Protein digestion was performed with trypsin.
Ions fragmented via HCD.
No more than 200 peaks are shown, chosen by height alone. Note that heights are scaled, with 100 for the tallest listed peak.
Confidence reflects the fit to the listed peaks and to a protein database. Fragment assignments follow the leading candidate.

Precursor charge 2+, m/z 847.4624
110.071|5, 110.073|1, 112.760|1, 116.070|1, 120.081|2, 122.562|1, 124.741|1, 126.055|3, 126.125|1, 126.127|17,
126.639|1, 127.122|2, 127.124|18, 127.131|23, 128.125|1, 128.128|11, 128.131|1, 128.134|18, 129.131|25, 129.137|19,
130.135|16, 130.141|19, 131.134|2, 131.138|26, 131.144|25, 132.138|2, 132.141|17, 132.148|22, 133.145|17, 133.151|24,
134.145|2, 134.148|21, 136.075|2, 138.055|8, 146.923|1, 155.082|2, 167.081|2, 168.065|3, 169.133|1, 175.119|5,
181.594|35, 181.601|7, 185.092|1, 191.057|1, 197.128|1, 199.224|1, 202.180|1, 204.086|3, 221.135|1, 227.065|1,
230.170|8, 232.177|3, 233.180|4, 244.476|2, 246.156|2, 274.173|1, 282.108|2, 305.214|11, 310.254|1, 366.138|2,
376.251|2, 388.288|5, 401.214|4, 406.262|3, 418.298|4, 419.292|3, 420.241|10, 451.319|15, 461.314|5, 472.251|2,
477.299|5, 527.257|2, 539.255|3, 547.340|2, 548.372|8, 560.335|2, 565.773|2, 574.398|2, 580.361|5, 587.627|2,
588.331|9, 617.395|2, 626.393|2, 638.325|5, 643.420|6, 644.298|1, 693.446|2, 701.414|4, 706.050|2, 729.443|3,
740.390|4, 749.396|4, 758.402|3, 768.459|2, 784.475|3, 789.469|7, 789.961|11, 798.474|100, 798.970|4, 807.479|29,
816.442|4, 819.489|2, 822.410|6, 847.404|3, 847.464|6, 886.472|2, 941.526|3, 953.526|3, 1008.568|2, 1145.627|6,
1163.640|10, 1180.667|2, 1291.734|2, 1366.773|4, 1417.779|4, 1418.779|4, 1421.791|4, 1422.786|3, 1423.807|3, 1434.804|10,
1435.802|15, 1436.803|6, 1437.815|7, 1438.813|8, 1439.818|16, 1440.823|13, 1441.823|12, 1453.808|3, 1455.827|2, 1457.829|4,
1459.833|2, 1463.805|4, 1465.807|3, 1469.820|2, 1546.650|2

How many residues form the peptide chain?
The peptide has 8 residues.

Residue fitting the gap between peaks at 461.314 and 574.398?
The gap amounts to 113.084; the matching residue is leucine or isoleucine (L/I) at residue mass 113.084.

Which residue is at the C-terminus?
Lysine (K).

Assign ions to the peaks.
tag reporter: 126.125
tag reporter: 126.127
tag reporter: 127.122
tag reporter: 127.124
tag reporter: 127.131
tag reporter: 128.125
tag reporter: 128.128
tag reporter: 128.131
tag reporter: 128.134
tag reporter: 129.131
tag reporter: 129.137
tag reporter: 130.135
tag reporter: 130.141
tag reporter: 131.134
tag reporter: 131.138
tag reporter: 131.144
tag reporter: 132.138
tag reporter: 132.141
tag reporter: 132.148
tag reporter: 133.145
tag reporter: 133.151
tag reporter: 134.145
tag reporter: 134.148
cleaved tag: 305.214
y1: 451.319
b1: 461.314
b2: 574.398
y2: 580.361
b3-H3PO4: 643.420
y3: 693.446
p-H3PO4^2: 798.474
p-H3PO4^2 iso1: 798.970
p^2: 847.464
y5: 953.526
b7-H3PO4: 1145.627

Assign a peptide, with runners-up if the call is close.
- (tmtpro)-RLS(ph)MEIEK(tmtpro), probability 99%